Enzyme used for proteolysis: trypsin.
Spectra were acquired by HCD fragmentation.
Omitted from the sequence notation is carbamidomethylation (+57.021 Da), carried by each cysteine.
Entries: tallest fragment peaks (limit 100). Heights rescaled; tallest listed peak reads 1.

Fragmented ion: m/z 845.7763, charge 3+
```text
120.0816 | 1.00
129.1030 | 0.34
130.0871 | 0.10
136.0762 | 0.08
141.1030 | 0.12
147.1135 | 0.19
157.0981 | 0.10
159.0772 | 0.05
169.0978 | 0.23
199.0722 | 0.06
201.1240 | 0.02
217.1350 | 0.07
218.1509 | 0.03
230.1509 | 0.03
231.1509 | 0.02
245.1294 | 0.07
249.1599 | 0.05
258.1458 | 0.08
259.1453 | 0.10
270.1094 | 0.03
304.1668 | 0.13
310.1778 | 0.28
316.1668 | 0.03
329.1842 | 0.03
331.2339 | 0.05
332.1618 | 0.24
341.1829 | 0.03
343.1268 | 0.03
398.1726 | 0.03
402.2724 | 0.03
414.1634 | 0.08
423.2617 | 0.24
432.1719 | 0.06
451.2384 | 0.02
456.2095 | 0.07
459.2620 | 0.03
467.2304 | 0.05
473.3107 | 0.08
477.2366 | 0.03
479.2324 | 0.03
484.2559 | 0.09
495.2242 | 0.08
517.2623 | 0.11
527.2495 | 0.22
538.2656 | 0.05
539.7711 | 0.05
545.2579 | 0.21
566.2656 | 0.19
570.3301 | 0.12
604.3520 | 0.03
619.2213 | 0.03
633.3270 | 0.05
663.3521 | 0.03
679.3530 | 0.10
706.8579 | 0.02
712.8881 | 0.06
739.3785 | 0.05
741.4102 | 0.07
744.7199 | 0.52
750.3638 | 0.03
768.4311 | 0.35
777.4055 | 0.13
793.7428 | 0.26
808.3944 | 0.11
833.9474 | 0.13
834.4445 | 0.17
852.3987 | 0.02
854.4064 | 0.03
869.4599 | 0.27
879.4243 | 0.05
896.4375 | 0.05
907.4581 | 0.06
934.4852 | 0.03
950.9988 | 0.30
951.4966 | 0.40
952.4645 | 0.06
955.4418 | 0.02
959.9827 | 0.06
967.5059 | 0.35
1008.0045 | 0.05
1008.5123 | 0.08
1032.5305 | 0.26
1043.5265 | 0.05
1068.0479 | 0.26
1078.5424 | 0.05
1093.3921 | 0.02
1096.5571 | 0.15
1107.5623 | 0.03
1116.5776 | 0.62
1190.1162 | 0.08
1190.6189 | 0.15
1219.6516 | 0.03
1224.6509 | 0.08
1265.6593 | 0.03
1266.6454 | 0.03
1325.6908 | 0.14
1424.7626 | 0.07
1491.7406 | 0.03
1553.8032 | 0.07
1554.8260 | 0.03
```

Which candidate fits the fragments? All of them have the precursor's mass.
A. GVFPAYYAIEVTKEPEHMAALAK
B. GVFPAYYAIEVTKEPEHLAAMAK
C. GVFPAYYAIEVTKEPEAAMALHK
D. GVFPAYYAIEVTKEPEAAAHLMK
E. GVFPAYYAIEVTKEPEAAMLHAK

GVFPAYYAIEVTKEPEHMAALAK (A). Matched b and y fragment ions: 26 for A, 23 for B, 21 for C, 21 for D and 22 for E.

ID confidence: 0.99
Annotation:
- immonium F, 120.08
- y20^2, 1116.58
- y20^3, 744.72
- y17^2+i, 951.50
- y9, 967.51
- a2, 129.10
- y17^2, 951.00
- y16^2, 869.46
- y18^2, 1032.53
- y21^3, 793.74
- y19^2, 1068.05
- internal PAY, 332.16
- internal PA, 169.10
- internal PAYYA, 566.27
- y1, 147.11
- y15^2+i, 834.44
- y21^2+i, 1190.62
- y10, 1096.56
- y12, 1325.69
- b3, 304.17
- y14^2, 777.41
- y15^2, 833.95
- internal PA-CO, 141.10
- b2, 157.10
- y1-NH3, 130.09
- y9^2, 484.26
- y21^2, 1190.12
- y11, 1224.65
- internal KE, 258.15
- immonium Y, 136.08
- internal PAYY, 495.22
- y5, 473.31
- y14, 1553.80
- y7, 741.41
- internal FP-CO, 217.14
- internal FP, 245.13
- y13, 1424.76
- y13^2, 712.89
- y10-H2O^2, 539.77
- y3, 331.23
- y10-H2O, 1078.54
- y12^2, 663.35
- internal FPA, 316.17
- y2, 218.15
- internal YAIE, 477.24
- y6, 604.35
- internal AYY, 398.17
- internal TK, 230.15
- y20-H2O^2, 1107.56
- y4, 402.27
- internal FPAY, 479.23
- y2-NH3, 201.12